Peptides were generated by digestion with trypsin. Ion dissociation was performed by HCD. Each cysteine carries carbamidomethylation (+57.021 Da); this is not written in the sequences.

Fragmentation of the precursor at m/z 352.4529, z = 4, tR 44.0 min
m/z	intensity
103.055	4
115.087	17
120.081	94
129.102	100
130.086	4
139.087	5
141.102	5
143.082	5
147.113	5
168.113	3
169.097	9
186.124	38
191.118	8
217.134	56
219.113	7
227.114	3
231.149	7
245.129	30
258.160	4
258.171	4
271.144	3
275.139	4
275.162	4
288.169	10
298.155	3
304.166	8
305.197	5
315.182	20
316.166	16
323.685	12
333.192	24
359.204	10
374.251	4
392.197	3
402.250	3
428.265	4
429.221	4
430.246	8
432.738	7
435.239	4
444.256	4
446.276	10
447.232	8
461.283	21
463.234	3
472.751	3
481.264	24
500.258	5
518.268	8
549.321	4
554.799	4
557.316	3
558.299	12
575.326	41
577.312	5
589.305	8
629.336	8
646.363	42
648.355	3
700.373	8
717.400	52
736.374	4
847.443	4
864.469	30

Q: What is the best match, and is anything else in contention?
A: IGKFPFAANSRAK
Assignment confidence: confident, 99%

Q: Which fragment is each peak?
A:
  147.113 y1
  374.251 y3
  461.283 y4
  575.326 y5
  288.169 y5(2+)
  646.363 y6
  323.685 y6(2+)
  717.400 y7
  359.204 y7(2+)
  864.469 y8
  432.738 y8(2+)
  481.264 y9(2+)
  554.799 y10(2+)
  446.276 b4
  129.102 y1-18
  130.086 y1-17
  444.256 y4-17
  557.316 y5-18
  558.299 y5-17
  629.336 y6-17
  700.373 y7-17
  847.443 y8-17
  472.751 y9-17(2+)
  141.102 b3-18(2+)
  428.265 b4-18
  115.087 internal-AA-28
  143.082 internal-AA
  186.124 internal-GK
  191.118 internal-FA-28
  217.134 internal-FP-28
  219.113 internal-FA
  245.129 internal-FP
  316.166 internal-PFA
  333.192 internal-GKF
  392.197 internal-FPF
  429.221 internal-ANSR
  430.246 internal-GKFP
  463.234 internal-FPFA
  120.081 immonium F

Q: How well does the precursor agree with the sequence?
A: Theoretical m/z 352.4530; mass error -0.4 ppm.

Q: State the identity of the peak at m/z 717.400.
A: m/z 717.400 is assigned as y7, that is, the last 7 residues (AANSRAK), charge 1+.